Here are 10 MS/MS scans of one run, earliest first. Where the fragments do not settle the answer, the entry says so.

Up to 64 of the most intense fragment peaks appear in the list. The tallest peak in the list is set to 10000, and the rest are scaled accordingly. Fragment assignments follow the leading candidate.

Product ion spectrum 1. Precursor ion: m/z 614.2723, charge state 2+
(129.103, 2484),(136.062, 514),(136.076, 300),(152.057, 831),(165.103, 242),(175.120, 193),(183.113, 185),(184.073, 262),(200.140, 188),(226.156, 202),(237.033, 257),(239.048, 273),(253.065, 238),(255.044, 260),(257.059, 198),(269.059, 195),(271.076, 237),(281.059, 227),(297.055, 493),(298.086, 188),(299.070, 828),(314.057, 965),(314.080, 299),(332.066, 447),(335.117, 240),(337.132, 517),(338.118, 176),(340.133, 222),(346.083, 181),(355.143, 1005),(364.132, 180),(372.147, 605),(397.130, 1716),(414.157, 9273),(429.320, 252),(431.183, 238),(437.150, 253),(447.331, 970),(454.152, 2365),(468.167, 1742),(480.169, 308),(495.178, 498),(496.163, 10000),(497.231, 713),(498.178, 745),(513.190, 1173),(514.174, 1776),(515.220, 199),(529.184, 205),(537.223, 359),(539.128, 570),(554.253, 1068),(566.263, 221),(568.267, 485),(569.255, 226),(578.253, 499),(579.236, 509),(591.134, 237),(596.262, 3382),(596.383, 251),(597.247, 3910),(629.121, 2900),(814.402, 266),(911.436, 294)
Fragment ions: no assignments
Best match: no peptide assigned

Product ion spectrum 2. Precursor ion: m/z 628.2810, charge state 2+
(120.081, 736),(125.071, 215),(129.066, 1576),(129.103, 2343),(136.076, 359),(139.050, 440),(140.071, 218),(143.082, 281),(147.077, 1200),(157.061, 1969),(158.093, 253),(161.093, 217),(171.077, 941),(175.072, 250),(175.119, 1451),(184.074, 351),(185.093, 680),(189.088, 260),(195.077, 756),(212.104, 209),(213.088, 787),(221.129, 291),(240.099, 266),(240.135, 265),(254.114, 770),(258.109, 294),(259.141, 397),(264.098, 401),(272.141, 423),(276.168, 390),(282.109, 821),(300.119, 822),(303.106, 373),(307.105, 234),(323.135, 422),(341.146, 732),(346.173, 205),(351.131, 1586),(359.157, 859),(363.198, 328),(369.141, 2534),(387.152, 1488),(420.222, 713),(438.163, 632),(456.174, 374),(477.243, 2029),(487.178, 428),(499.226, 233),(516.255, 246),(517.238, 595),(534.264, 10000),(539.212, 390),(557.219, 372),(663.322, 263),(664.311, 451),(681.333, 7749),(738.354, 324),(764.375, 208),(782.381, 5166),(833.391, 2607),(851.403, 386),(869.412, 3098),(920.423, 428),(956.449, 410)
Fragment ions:
120.081,immonium F
147.077,int(SS-CO)
157.061,int(SS-H2O)
158.093,y1-NH3
161.093,int(TS-CO)
171.077,int(TS-H2O)
175.072,int(SS)
175.119,y1
185.093,a2
189.088,int(TS)
195.077,b2-H2O
213.088,b2
259.141,y2-NH3
276.168,y2
282.109,b3-H2O
300.119,b3
346.173,y3-NH3
359.157,a4
363.198,y3
369.141,b4-H2O
387.152,b4
420.222,y4
456.174,b5-H2O
477.243,y5
516.255,y6-H2O
517.238,y6-NH3
534.264,y6
557.219,b6-H2O
663.322,y7-H2O
664.311,y7-NH3
681.333,y7
764.375,y8-H2O
782.381,y8
851.403,y9-H2O
869.412,y9
956.449,y10
Best match: (-17.03)-QTSSSTFGGGSTR (0.99)
Mass error: -0.2 ppm; Matched intensity: 74%; Source protein: Keratin, type I cytoskeletal 15 (KRT15, P19012); Taxon: Homo sapiens

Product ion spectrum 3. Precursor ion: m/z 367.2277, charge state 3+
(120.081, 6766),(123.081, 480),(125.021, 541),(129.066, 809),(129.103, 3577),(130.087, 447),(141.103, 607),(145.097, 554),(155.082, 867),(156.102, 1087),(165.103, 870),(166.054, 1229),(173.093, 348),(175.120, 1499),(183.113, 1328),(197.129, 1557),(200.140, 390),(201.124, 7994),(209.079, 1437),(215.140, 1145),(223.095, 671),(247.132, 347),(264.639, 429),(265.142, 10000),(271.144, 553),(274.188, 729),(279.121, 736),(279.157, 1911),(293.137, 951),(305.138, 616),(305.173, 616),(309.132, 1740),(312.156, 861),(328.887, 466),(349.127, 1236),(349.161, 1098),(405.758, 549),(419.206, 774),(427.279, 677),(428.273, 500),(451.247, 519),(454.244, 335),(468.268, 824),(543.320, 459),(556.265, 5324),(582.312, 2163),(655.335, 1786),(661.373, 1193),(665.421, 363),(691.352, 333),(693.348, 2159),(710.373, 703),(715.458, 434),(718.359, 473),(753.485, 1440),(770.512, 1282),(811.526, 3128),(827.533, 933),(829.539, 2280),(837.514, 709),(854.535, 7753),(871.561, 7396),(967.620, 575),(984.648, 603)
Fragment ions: no assignments
Best match: unassigned

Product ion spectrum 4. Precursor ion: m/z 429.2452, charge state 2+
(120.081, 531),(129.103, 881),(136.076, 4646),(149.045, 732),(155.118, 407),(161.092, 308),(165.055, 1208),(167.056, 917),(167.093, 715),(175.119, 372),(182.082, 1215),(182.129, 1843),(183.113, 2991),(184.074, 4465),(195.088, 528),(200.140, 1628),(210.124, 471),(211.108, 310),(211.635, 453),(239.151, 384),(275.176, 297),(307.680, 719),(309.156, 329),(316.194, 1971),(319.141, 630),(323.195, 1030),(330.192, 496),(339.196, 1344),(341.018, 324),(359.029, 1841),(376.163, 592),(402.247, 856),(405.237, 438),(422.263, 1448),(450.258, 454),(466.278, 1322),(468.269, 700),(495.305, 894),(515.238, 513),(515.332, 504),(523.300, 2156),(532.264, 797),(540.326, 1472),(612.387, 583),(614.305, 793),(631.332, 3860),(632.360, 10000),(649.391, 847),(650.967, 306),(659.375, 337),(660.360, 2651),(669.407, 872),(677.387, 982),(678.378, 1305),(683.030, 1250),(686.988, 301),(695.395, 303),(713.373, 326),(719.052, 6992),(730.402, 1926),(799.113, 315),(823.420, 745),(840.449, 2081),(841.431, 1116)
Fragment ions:
161.092,a2
175.119,y1
402.247,y4
515.332,y5
612.387,y6
669.407,y7
Best match: TSGPIGGLR (0.85); alternatively another sequence or form (0.15)
Mass error: -1.0 ppm; Matched intensity: 4%; Source protein: Nucleosome-remodeling factor subunit BPTF (BPTF, Q12830); Taxon: Homo sapiens

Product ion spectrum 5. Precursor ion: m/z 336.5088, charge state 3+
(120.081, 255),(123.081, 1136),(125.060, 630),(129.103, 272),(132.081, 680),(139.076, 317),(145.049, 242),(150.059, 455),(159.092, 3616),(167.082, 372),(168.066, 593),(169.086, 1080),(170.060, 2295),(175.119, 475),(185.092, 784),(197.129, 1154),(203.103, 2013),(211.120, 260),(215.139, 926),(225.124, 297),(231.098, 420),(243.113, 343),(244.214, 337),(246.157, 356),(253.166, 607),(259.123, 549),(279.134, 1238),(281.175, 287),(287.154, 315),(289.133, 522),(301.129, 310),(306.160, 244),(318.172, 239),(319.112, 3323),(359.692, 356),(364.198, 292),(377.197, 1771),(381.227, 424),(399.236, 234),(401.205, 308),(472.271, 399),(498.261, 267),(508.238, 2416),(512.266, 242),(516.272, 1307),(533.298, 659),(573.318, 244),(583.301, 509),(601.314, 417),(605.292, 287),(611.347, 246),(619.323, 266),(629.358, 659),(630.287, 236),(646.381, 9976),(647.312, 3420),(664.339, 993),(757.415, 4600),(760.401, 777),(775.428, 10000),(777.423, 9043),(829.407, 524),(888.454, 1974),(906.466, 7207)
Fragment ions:
150.059,y1
203.103,a2
231.098,b2
289.133,y2-NH3
306.160,y2
377.197,y3
381.227,int(EIR-H2O)
399.236,int(EIR)
472.271,int(IRMA)
508.238,y4
647.312,y5-NH3
664.339,y5
760.401,y6-NH3
777.423,y6
888.454,y7-H2O
906.466,y7
Best match: TEIRMARM (0.99)
Mass error: -0.6 ppm; Matched intensity: 37%; Source protein: Large ribosomal subunit protein uL30 (RPL7, P18124); Taxon: Homo sapiens

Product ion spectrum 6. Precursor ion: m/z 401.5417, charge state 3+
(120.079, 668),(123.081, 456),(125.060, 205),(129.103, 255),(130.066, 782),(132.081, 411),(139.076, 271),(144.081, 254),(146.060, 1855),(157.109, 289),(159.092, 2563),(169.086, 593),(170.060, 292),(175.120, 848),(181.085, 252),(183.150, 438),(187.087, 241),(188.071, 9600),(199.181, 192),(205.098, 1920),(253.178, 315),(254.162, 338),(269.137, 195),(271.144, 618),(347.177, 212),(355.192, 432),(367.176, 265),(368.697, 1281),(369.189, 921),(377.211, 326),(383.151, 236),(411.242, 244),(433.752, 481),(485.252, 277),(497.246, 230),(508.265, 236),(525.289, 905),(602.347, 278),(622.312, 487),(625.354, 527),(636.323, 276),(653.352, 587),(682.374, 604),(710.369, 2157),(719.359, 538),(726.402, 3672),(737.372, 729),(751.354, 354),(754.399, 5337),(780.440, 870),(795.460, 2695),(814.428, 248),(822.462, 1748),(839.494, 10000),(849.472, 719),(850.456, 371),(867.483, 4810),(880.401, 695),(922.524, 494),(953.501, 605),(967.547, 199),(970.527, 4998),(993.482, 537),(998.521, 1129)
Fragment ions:
159.092,immonium W
187.087,y1-H2O
205.098,y1
254.162,b2
368.697,b6-H2O++
369.189,b3
497.246,int(PDRQ)
508.265,b4-NH3
525.289,b4
625.354,a5
636.323,b5-NH3
653.352,b5
726.402,a6
737.372,b6-NH3
754.399,b6
849.472,b7-H2O
850.456,b7-NH3
867.483,b7
970.527,a8
998.521,b8
Best match: RPDRQTLMW (0.99)
Mass error: +0.5 ppm; Matched intensity: 42%

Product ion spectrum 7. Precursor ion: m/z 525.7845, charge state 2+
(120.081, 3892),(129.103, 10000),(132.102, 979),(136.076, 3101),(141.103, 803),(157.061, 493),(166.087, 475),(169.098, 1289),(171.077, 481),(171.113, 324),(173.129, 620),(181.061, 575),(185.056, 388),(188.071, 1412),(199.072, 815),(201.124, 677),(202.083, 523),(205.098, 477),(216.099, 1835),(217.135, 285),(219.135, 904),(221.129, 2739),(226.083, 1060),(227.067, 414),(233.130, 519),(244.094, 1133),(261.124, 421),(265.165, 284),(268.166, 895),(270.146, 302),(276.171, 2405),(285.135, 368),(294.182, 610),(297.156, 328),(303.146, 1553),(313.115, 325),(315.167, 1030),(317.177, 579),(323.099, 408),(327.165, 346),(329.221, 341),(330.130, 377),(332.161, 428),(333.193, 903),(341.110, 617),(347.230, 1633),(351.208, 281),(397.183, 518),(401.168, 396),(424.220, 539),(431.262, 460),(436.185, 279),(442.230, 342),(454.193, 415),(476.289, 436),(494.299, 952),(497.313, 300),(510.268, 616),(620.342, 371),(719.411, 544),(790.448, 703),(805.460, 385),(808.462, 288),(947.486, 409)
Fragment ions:
136.076,immonium Y
205.098,y1
233.130,a2
261.124,b2
332.161,b3
333.193,y2
351.208,y6-H2O++
620.342,y5
719.411,y6
790.448,y7
Best match: YPAVSSIKW (0.90)
Mass error: -0.1 ppm; Matched intensity: 13%; Source protein: Sialoadhesin (SIGLEC1, Q9BZZ2); Taxon: Homo sapiens

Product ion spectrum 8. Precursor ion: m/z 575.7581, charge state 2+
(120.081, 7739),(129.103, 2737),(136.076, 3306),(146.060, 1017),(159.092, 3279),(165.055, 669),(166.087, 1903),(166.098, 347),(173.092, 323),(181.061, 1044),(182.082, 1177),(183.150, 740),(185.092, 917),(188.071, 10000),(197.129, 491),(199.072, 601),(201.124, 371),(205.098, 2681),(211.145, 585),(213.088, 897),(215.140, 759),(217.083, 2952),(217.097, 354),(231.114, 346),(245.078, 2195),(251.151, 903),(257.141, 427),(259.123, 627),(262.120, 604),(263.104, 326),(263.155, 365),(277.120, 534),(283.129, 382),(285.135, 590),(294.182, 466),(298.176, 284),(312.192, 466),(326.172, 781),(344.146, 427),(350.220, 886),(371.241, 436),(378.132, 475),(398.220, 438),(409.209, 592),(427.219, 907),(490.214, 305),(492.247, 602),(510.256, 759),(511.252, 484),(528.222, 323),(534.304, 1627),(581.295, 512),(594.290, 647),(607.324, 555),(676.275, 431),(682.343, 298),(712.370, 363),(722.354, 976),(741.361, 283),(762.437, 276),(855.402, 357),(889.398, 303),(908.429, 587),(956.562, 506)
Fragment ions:
159.092,immonium W
185.092,a2
205.098,y1
213.088,b2
298.176,a3
326.172,b3
409.209,b4-H2O
427.219,b4
510.256,b5-H2O
581.295,b6-H2O
682.343,b7-H2O
Best match: DPITTATDMW (0.90)
Mass error: +0.4 ppm; Matched intensity: 17%; Source protein: Serine/threonine-protein kinase 17B (STK17B, O94768); Taxon: Homo sapiens
Further peaks fit a co-eluting peptide: DEVLHFNEF/2 at m/z 575.26, with y1 166.087, b2 245.078, b3 344.146, b5 594.290, b6 741.361, b7 855.402

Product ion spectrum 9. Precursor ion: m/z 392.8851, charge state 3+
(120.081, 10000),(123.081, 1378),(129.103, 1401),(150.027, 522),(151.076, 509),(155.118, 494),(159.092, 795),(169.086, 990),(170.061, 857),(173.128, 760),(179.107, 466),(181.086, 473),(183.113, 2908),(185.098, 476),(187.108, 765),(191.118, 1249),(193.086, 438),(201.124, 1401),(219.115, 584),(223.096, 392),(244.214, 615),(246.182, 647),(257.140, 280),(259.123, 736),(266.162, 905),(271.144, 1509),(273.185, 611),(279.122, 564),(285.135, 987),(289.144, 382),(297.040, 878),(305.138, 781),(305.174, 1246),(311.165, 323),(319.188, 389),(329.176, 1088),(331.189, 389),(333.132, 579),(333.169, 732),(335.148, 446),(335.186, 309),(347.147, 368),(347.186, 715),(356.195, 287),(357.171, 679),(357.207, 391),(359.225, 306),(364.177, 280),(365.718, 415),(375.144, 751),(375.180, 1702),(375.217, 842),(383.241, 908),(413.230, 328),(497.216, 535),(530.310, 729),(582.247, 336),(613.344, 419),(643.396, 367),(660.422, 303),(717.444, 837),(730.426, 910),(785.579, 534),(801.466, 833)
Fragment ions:
120.081,immonium F
201.124,a2
246.182,y2
357.207,y6-NH3++
365.718,y6++
383.241,y3
413.230,int(FHK)
530.310,y4
643.396,y5
730.426,y6
801.466,y7
Best match: EVFASLFHKV (0.98)
Mass error: -0.4 ppm; Matched intensity: 31%; Source protein: Inverted formin-2 (INF2, Q27J81); Taxon: Homo sapiens

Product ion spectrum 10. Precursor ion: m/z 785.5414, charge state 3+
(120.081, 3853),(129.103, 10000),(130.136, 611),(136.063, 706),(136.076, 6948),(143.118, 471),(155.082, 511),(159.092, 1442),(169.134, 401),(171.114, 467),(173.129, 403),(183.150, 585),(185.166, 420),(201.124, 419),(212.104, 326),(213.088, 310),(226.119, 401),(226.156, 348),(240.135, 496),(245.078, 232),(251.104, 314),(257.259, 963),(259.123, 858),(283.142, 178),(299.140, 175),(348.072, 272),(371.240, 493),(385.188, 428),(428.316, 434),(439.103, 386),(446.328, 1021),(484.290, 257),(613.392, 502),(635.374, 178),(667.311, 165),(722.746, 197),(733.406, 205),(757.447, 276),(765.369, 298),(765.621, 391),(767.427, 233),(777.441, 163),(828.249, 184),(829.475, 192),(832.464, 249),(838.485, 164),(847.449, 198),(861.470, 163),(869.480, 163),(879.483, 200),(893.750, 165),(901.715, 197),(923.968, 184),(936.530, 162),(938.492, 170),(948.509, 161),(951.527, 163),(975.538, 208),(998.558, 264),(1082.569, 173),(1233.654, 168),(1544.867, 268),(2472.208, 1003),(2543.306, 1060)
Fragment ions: no assignments
Best match: no peptide assigned

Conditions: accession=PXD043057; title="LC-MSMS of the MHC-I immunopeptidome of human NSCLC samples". The analysed material came from Homo sapiens. Experimental condition: material: lung tumor tissue; clinical group: non-small cell lung carcinoma; extract: MHC class I immunoprecipitation (W6/32), eluted peptides. The peptides were measured without protease digestion. Data acquired on orbitrap.